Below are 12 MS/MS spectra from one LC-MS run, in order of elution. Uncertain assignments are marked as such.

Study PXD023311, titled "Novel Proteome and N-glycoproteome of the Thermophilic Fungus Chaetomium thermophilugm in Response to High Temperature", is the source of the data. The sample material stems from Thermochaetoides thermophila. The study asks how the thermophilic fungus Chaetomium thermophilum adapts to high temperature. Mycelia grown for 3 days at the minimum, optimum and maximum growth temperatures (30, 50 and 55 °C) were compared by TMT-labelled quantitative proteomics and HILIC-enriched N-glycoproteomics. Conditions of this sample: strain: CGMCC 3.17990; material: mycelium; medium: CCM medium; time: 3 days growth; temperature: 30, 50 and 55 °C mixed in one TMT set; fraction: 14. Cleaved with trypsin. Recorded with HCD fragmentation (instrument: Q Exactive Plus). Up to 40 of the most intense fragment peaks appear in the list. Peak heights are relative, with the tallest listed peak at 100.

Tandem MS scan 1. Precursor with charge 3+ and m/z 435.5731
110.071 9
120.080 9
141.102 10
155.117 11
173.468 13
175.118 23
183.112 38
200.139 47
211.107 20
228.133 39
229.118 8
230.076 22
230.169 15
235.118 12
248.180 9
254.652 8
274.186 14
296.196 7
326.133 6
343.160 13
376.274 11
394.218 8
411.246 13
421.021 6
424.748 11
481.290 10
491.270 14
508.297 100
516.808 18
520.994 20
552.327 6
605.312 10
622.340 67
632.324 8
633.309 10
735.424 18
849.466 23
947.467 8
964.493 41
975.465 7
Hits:
  LNIDNINPHVR | 99%
Calculated monoisotopic mass: 1303.6997 Da; Protein: Glutamate pyruvate transaminase (CTHT_0044020, G0S8Z8); Residues: 11-21; Order taken from the database: L1-N2
Fragment matches: 175.12 y1; 274.19 y2; 411.25 y3; 508.30 y4; 254.65 y4^2; 622.34 y5; 735.42 y6; 849.47 y7; 964.49 y8; 228.13 b2; 394.22 y3-17; 491.27 y4-17; 605.31 y5-17; 947.47 y8-17; 211.11 b2-17; 200.14 a2; 229.12 int(ID); 230.08 int(DN); 235.12 int(PH); 343.16 int(NID); 110.07 Imm-H

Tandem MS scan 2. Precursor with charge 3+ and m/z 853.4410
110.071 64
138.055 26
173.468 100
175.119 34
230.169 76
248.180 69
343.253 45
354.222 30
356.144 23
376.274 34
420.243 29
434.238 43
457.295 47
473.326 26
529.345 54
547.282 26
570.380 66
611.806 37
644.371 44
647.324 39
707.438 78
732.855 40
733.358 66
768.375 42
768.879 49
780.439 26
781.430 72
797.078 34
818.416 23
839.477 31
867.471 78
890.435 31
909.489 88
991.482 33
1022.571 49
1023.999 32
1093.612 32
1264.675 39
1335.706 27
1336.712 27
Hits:
  [TMT6plex]-VQIHC[Carbamidomethyl]PEEAGNAIQHDLVAAR via the M+1 peak | 99%
Calculated monoisotopic mass: 2556.3070 Da; Protein: Tr-type G domain-containing protein (CTHT_0037850, G0S877); Residues: 725-745; Order taken from the database: V1-Q2, P6-E7, G10-N11, L17-A20
Fragment matches: 175.12 y1; 529.35 y5; 644.37 y6; 781.43 y7; 909.49 y8; 1022.57 y9; 1093.61 y10; 1264.68 y12; 1335.71 y13; 457.30 b2; 570.38 b3; 707.44 b4; 354.22 b4^2; 867.47 b5; 434.24 b5^2; 547.28 b7^2; 611.81 b8^2; 647.32 b9^2; 732.86 b11^2; 768.38 b12^2; 839.48 a5; 356.14 int(PEE); 110.07 Imm-H; 230.17 intact tag; 733.36 b11^2 isotope; 768.88 b12^2 isotope; 1336.71 y13 isotope

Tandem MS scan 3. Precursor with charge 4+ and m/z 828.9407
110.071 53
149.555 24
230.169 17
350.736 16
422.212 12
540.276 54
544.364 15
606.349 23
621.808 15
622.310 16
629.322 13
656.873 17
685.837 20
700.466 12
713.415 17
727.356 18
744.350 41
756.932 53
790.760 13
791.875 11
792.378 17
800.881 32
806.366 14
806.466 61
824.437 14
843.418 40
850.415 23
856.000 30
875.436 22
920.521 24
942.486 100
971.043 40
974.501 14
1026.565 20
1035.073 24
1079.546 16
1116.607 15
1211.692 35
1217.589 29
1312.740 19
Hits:
  [TMT6plex]-HFDDVVHYQTEVVSITPVEADRPAK[TMT6plex] via the M+2 peak | 99%
Calculated monoisotopic mass: 3309.7399 Da; Protein: L-ornithine N(5)-monooxygenase [NAD(P)H] (CTHT_0021170, G0S8B7); Residues: 168-192; Order taken from the database: H1-D3, P17-D21, P23-K25
Fragment matches: 544.36 y3; 700.47 y4; 350.74 y4^2; 1211.69 y9; 606.35 y9^2; 1312.74 y10; 656.87 y10^2; 713.42 y11^2; 756.93 y12^2; 806.47 y13^2; 856.00 y14^2; 920.52 y15^2; 971.04 y16^2; 1035.07 y17^2; 1116.61 y18^2; 629.32 b3; 744.35 b4; 843.42 b5; 422.21 b5^2; 942.49 b6; 1079.55 b7; 540.28 b7^2; 621.81 b8^2; 685.84 b9^2; 800.88 b11^2; 850.42 b12^2; 1026.57 y17-17^2; 727.36 b10-18^2; 791.88 b11-18^2; 110.07 Imm-H; 230.17 intact tag; 622.31 b8^2 isotope; 792.38 b11-18^2 isotope

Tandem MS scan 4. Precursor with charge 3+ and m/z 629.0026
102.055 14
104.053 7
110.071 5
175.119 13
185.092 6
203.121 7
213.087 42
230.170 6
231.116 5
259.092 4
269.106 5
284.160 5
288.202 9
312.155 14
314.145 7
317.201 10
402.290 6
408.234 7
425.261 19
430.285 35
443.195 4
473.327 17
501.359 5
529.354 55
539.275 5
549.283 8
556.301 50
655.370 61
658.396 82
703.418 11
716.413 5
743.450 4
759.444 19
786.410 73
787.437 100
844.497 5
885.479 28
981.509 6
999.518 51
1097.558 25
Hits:
  [TMT6plex]-SIVEEPDVMVMHLR via the M+1 peak | 99%
Calculated monoisotopic mass: 1882.9848 Da; Protein: Dihydrolipoamide acetyltransferase component of pyruvate dehydrogenase complex (CTHT_0009610, G0S0D3); Residues: 499-512; Order taken from the database: P6-D7
Fragment matches: 175.12 y1; 288.20 y2; 425.26 y3; 556.30 y4; 655.37 y5; 786.41 y6; 885.48 y7; 1097.56 y9; 549.28 y9^2; 317.20 b1; 430.29 b2; 529.35 b3; 658.40 b4; 787.44 b5; 999.52 b7; 408.23 y3-17; 539.28 y4-17; 981.51 b7-18; 402.29 a2; 501.36 a3; 759.44 a5; 185.09 int(PD-28); 203.12 int(VM-28); 213.09 int(PD); 231.12 int(VM); 259.09 int(EE); 269.11 int(MH); 312.16 int(PDV); 443.20 int(PDVM); 102.06 Imm-E; 104.05 Imm-M; 110.07 Imm-H; 230.17 intact tag

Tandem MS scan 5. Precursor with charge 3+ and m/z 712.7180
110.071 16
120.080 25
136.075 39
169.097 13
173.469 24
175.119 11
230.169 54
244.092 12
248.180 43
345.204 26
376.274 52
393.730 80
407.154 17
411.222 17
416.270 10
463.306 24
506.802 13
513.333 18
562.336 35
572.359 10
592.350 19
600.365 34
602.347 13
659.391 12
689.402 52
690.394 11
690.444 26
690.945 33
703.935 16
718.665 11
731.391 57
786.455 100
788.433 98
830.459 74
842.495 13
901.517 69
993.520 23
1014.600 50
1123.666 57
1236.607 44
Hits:
  [TMT6plex]-SVWEVYQDLPPESK[TMT6plex] via the M+1 peak | 99%
Calculated monoisotopic mass: 2134.1352 Da; Protein: J domain-containing protein (CTHT_0059270, G0SD81); Residues: 227-240; Order taken from the database: S1-V2, Q7-D8
Fragment matches: 376.27 y1; 463.31 y2; 592.35 y3; 689.40 y4; 345.20 y4^2; 786.46 y5; 393.73 y5^2; 416.27 b2; 602.35 b3; 731.39 b4; 830.46 b5; 993.52 b6; 1236.61 b8; 244.09 int(QD); 407.15 int(YQD); 136.08 Imm-Y; 230.17 intact tag

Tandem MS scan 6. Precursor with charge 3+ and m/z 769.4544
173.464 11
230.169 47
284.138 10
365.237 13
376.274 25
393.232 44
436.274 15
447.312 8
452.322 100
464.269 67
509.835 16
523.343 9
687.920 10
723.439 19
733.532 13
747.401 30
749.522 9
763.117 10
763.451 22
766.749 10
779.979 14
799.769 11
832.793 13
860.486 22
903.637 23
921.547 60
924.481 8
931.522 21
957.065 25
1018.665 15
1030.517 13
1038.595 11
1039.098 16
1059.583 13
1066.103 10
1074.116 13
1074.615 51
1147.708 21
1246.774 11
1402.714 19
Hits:
  [TMT6plex]-YAPWLAQVEDGIK[TMT6plex]K[TMT6plex] via the M+1 peak | 99%
Calculated monoisotopic mass: 2304.3450 Da; Protein: Putative sequence-specific DNA binding protein (CTHT_0052830, G0SDS6); Residues: 56-69; Order taken from the database: P3-W4, G11-I12
Fragment matches: 376.27 y1; 733.53 y2; 903.64 y4; 452.32 y4^2; 1018.67 y5; 509.84 y5^2; 1147.71 y6; 1246.77 y7; 687.92 y8^2; 723.44 y9^2; 779.98 y10^2; 921.55 y12^2; 957.07 y13^2; 393.23 b1; 464.27 b2; 747.40 b4; 860.49 b5; 931.52 b6; 1059.58 b7; 1402.71 b10; 365.24 a1; 436.27 a2; 763.12 precursor-18^3; 763.45 precursor-17^3; 284.14 int(PW); 230.17 intact tag

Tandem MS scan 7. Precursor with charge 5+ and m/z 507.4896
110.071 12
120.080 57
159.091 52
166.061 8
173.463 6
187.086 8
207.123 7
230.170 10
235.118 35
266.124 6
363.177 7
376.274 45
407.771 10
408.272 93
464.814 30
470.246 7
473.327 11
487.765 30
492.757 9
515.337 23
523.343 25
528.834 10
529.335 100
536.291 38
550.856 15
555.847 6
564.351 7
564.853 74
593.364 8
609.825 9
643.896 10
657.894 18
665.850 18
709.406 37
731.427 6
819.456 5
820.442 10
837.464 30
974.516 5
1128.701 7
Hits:
  [TMT6plex]-K[TMT6plex]LDLEAWFPHQGEFK[TMT6plex] via the M+1 peak | 99%
Calculated monoisotopic mass: 2531.4145 Da; Protein: serine--tRNA ligase (CTHT_0028030, G0S7G2); Residues: 331-345; Order taken from the database: K1-D3, G12-E13
Fragment matches: 376.27 y1; 523.34 y2; 709.41 y4; 837.46 y5; 974.52 y6; 487.77 y6^2; 536.29 y7^2; 609.83 y8^2; 408.27 b3^2; 464.81 b4^2; 529.34 b5^2; 1128.70 b6; 564.85 b6^2; 657.89 b7^2; 731.43 b8^2; 819.46 y5-18; 820.44 y5-17; 555.85 b6-18^2; 207.12 int(PH-28); 235.12 int(PH); 266.12 int(HQ); 363.18 int(PHQ); 110.07 Imm-H; 120.08 Imm-F; 159.09 Imm-W; 230.17 intact tag

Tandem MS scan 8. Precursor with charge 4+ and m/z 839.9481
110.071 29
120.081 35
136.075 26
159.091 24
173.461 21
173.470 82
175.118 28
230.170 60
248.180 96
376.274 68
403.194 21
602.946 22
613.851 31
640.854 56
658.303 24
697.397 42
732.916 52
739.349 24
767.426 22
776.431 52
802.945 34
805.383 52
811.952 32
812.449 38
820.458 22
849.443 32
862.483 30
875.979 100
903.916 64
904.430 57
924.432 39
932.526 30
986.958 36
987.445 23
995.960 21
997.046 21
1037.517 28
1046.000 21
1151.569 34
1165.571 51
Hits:
  [TMT6plex]-YK[TMT6plex]TENWIASAQLQAQGALNASYWQR via the M+1 peak | 95%
Calculated monoisotopic mass: 3354.7515 Da; Protein: Translocase of outer membrane 40 kDa subunit (CTHT_0028620, G0S7S2); Residues: 216-240; Order taken from the database: Y1-W6, Q13-Q15, G16-A17, N19-A20, S21-Q24
Fragment matches: 175.12 y1; 739.35 y5; 924.43 y7; 1037.52 y8; 1165.57 y10; 640.85 b6^2; 697.40 b7^2; 732.92 b8^2; 776.43 b9^2; 811.95 b10^2; 875.98 b11^2; 932.53 b12^2; 767.43 b9-18^2; 802.95 b10-18^2; 136.08 Imm-Y; 159.09 Imm-W; 230.17 intact tag; 812.45 b10^2 isotope

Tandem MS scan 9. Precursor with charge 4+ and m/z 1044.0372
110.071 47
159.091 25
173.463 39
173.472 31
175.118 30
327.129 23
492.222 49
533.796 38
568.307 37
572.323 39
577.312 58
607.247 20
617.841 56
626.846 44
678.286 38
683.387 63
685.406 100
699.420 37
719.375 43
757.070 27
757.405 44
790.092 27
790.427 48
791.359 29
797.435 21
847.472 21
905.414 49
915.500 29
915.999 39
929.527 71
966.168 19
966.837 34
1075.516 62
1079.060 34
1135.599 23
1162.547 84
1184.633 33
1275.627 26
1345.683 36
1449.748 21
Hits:
  [TMT6plex]-DINIPFHSVLPMVHPNDIVIGGWDISGLNLADAMDR via the M+2 peak | 95%
Calculated monoisotopic mass: 4170.1233 Da; Protein: inositol-3-phosphate synthase (CTHT_0052500, G0SDP4); Residues: 154-189; Order taken from the database: D1-N3, P5-F6, P11-M12, V13-H14, P15-D17, I20-D24, G27-L28, N29-L30, A33-D35
Fragment matches: 175.12 y1; 492.22 y4; 607.25 y5; 678.29 y6; 905.41 y8; 1075.52 y10; 1162.55 y11; 1275.63 y12; 572.32 b3; 685.41 b4; 929.53 b6; 533.80 b7^2; 577.31 b8^2; 626.85 b9^2; 683.39 b10^2; 797.44 b12^2; 915.50 b14^2; 719.38 b17^3; 757.07 b18^3; 1184.63 b19^2; 790.09 b19^3; 966.17 b24^3; 1135.60 b8-18; 568.31 b8-18^2; 617.84 b9-18^2; 327.13 int(PND); 110.07 Imm-H; 159.09 Imm-W; 757.41 b18^3 isotope; 790.43 b19^3 isotope; 916.00 b14^2 isotope

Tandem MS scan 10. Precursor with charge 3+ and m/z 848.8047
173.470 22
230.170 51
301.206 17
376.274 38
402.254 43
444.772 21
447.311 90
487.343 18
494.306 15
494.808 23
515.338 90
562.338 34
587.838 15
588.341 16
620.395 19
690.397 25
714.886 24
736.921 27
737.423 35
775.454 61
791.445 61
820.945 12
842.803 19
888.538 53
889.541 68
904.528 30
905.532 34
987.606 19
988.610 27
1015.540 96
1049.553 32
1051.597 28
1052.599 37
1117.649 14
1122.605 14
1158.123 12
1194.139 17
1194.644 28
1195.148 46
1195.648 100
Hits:
  [TMT6plex]-ATIPYIVEGANLFITQDAK[TMT6plex] and a sodium ion in place of a proton (+21.982 Da), position not fixed by the fragments | 90%
Protein: NAD-specific glutamate dehydrogenase (CTHT_0027020, G0S6V6); Residues: 897-915
Fragment matches: 376.27 y1; 447.31 y2; 562.34 y3; 690.40 y4; 791.45 y5; 904.53 y6; 1051.60 y7; 1015.54 y16^2; 1122.61 y18^2; 301.21 b1; 402.25 b2; 515.34 b3; 775.45 b5; 888.54 b6; 987.61 b7; 1195.65 b9; 487.34 a3; 842.80 precursor-18^3; 230.17 intact tag; 905.53 y6 isotope

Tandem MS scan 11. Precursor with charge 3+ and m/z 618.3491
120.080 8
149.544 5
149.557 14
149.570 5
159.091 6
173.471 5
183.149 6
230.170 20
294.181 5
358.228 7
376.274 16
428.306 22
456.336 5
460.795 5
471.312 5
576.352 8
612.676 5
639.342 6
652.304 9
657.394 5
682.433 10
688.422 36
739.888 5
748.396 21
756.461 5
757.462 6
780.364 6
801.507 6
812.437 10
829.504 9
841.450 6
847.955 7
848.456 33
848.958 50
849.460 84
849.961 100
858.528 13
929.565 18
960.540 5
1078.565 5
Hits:
  [TMT6plex]-QLWVWLAEAEK[TMT6plex] with a sodium ion in place of a proton (+21.982 Da); the site is not settled | 40%
Fragment matches: 376.27 y1; 576.35 y3; 748.40 y10^2; 358.23 b1; 471.31 b2; 657.39 b3; 756.46 b4; 739.89 y10-17^2; 612.68 precursor-17^3; 159.09 Imm-W; 230.17 intact tag

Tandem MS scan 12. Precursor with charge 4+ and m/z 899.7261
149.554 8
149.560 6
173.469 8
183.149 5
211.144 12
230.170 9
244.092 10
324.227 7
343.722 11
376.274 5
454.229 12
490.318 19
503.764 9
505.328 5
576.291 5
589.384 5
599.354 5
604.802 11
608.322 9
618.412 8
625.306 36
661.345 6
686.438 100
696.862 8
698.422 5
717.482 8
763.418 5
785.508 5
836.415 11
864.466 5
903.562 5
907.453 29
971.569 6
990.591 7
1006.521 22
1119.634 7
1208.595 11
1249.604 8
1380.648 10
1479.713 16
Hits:
  [TMT6plex]-QYSPMAVNEMVPLIFAGVN[Deamidated]GYLDAVPVNK[TMT6plex] | 85%
Calculated monoisotopic mass: 3594.8872 Da; Protein: ATP synthase subunit alpha (CTHT_0073120, G0SHR7); Residues: 473-501; Order taken from the database: Q1-S3, P4-M5, N8-E9, P12-L22, D23-A24
Fragment matches: 376.27 y1; 490.32 y2; 589.38 y3; 686.44 y4; 343.72 y4^2; 785.51 y5; 971.57 y7; 608.32 b3; 836.42 b5; 907.45 b6; 1006.52 b7; 1249.60 b9; 1380.65 b10; 1479.71 b11; 183.15 int(PL-28); 211.14 int(PL); 244.09 int(NE); 324.23 int(PLI); 599.35 int(PLIFAG); 230.17 intact tag